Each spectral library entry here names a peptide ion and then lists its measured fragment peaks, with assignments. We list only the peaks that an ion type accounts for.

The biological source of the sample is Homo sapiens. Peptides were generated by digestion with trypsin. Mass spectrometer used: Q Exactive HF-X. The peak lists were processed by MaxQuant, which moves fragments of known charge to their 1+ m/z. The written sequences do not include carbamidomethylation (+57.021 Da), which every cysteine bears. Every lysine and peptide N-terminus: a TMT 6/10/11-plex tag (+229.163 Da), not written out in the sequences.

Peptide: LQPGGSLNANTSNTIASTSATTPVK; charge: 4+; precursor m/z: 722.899
572.397 100 = y3
471.313 40 = b2
376.275 31 = y1
769.441 29 = b6
1067.605 27 = b9
751.430 14 = b6-H2O
673.445 14 = y4
882.525 13 = b7
475.344 13 = y2
996.569 13 = b8
682.409 11 = b5
230.170 11 = cleaved tag
774.492 9 = y5
216.098 9 = int(NT)
625.387 9 = b4
343.254 8 = b1
1567.798 7 = b14-NH3
1282.695 6 = b11
169.133 6 = int(PV-CO)
741.445 5 = a6
285.119 5 = int(NTS-H2O)
171.076 5 = int(TS-H2O)
1181.648 4 = b10
303.130 4 = int(NTS)
1265.673 4 = b11-NH3
864.514 4 = b7-H2O
186.087 3 = int(NA)
228.134 3 = int(LN)
845.529 3 = y6
854.530 3 = a7
932.562 3 = y7
198.087 3 = int(NT-H2O)
299.132 3 = int(PGGS)
526.262 3 = int(PGGSLN)
1191.677 3 = y10
1584.819 2 = b14
1164.624 2 = b10-NH3
443.318 2 = a2
568.365 2 = b3
197.128 2 = int(PV)
189.087 2 = int(TS)
1120.642 2 = y9
155.081 2 = int(PG)
159.076 2 = int(AS)
158.092 2 = int(NA-CO)
Est. probability: 0.99

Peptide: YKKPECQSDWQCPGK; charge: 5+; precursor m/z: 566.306
1823.995 100 = b9
530.351 40 = y3
159.092 14 = Imm-W
133.043 12 = Imm-C(cam)
433.297 12 = y2
1621.936 9 = b7
2138.134 7 = b11
230.170 7 = cleaved tag
1708.967 6 = b8
376.276 5 = y1
1333.844 4 = b5
1805.980 3 = b9-H2O
101.071 3 = Imm-Q
Est. probability: 0.99

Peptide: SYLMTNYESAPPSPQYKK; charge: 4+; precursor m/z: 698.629
1402.846 100 = y8
1305.794 48 = y7
1121.708 42 = y5
136.076 33 = Imm-Y
230.170 29 = cleaved tag
593.350 27 = b3
724.390 23 = b4
939.480 22 = b6
1208.741 18 = y6
825.437 13 = b5
807.427 11 = b5-H2O
480.265 9 = b2
921.469 7 = b6-H2O
1102.544 7 = b7
376.275 6 = y1
282.144 6 = int(PPS)
1560.913 4 = y10
104.053 4 = Imm-M
896.598 3 = y3
565.355 3 = a3
733.533 3 = y2
317.202 3 = b1
911.486 3 = a6
1473.883 3 = y9
Est. probability: 0.99

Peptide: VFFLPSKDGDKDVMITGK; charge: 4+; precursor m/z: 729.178
230.170 100 = cleaved tag
376.276 47 = y1
120.081 32 = Imm-F
2037.163 25 = b12
2178.242 18 = y14
1392.825 15 = b8
329.238 14 = b1
1349.825 14 = y8
534.345 13 = y3
1521.870 12 = y10
623.376 11 = b3
301.243 11 = a1
736.460 9 = b4
2267.271 8 = b14
Est. probability: 0.99

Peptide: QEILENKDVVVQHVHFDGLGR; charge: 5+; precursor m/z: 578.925
487.271 100 = b2
600.355 64 = b3
801.400 61 = y7
1428.809 45 = b8
402.246 41 = y4
110.071 33 = Imm-H
1037.526 32 = y9
230.170 32 = cleaved tag
900.468 25 = y8
358.228 24 = b1
572.360 23 = a3
713.440 19 = b4
664.341 19 = y6
1264.653 15 = y11
1148.561 15 = y10-NH3
716.377 15 = int(ENKD)
365.194 14 = int(VQH)
587.335 14 = int(NKD)
459.276 13 = a2
102.055 13 = Imm-E
517.273 11 = y5
209.140 10 = int(HV-CO)
237.134 10 = int(HV)
1363.720 9 = y12
1165.584 9 = y10
175.119 9 = y1
1527.880 7 = b9
1411.784 7 = b8-NH3
2178.160 7 = y17
574.291 6 = y10-H2O 2+
120.081 6 = Imm-F
2049.115 6 = y16
472.308 5 = int(NK)
171.149 5 = int(VV-CO)
842.482 5 = b5
464.261 5 = int(VVQH)
215.103 4 = int(DV)
187.108 4 = int(DV-CO)
101.071 4 = Imm-Q
199.144 4 = int(VV)
266.125 3 = int(QH)
158.092 3 = y1-NH3
330.233 3 = a1
1626.947 3 = b10
473.291 3 = int(KD)
243.134 3 = int(EI)
Est. probability: 0.99